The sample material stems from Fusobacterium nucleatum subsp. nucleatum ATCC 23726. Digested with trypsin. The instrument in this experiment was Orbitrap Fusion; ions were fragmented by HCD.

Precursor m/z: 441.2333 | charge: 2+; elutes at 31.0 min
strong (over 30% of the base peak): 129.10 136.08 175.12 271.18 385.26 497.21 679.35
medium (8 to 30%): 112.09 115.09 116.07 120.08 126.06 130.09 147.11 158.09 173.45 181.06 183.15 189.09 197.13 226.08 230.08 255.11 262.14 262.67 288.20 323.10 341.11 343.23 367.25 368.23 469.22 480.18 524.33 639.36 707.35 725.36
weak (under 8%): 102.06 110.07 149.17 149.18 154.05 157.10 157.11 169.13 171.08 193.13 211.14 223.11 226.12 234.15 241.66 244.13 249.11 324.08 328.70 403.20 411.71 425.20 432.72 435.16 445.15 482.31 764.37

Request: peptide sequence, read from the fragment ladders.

Precursor m/z 441.2333, charge 2+, neutral mass 880.452 Da.

y ladder, read from the C-terminal end, beginning with water plus a proton (19.018):
y1 175.12: +156.10 = R
y2 288.20: +113.08 = L/I
y3 385.26: +97.06 = P
Final y -> MH+: 496.20 = a gap of unknown composition

b ladder, starting at 1.007 for a proton, read from the N-terminus:
b? 226.08: +225.07 = a gap of unknown composition
b? 341.11: +115.03 = D
b? 497.21: +156.10 = R
b? 707.35: +210.14 = perhaps L/I + P (order unknown)
(MH+ - H2O) less the final b ion: 156.10 = R

Reading, N- to C-terminus: [225.07]DRPLR (unresolved stretches are given as masses). L is written for L/I.

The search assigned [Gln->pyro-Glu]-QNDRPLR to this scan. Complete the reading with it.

225.07: [Gln->pyro-Glu]-QN, 225.075 by calculation
Calculated mass 880.452 Da; observed 880.452 Da.

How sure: secure
Ion assignments: 112.09 imm. R-NH3, 157.11 y1-H2O, 158.09 y1-NH3, 175.12 y1, 183.15 internal PL-CO, 211.14 internal PL, 226.08 b2, 230.08 internal ND, 249.11 b4²⁺, 262.67 y4-NH3²⁺, 271.18 y4²⁺, 288.20 y2, 323.10 b3-H2O, 324.08 b3-NH3, 328.70 y5²⁺, 341.11 b3, 367.25 y3-H2O, 368.23 y3-NH3, 385.26 y3, 432.72 prec-NH3²⁺, 469.22 a4, 480.18 b4-NH3, 497.21 b4, 524.33 y4-NH3, 639.36 y5-NH3, 679.35 a6, 707.35 b6